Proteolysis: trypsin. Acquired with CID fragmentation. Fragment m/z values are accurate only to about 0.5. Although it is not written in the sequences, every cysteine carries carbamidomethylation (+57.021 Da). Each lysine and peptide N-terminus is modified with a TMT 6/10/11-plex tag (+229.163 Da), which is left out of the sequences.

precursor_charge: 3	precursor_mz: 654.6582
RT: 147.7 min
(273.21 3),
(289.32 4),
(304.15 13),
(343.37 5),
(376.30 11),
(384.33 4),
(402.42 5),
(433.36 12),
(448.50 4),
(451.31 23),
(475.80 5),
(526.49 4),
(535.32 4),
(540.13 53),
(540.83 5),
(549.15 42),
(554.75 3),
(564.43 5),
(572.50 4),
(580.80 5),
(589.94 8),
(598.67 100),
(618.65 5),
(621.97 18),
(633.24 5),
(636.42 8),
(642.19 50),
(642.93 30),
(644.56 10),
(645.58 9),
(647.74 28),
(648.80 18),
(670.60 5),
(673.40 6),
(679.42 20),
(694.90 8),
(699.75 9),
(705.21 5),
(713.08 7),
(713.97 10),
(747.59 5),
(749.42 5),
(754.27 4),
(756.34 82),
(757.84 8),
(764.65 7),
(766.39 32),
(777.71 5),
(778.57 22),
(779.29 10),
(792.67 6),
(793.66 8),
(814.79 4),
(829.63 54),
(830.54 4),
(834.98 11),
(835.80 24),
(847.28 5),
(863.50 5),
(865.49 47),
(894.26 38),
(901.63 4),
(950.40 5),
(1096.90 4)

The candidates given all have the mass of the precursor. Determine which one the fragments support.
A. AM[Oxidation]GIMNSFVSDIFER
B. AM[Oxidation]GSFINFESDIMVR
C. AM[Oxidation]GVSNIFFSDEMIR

Option: A; peptide: AM[Oxidation]GIMNSFVSDIFER.

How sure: high
Also possible: AMGIM[Oxidation]NSFVSDIFER, very low
Peak identities (best match): 304.15 [y2] | 451.31 [y3] | 564.43 [y4] | 679.42 [y5] | 766.39 [y6] | 865.49 [y7] | 757.84 [y13++] | 863.50 [b6] | 475.80 [b7++] | 549.15 [b8++] | 642.19 [b10++] | 699.75 [b11++] | 756.34 [b12++] | 894.26 [b14++] | 273.21 [a1] | 433.36 [y7++ or y3-H2O]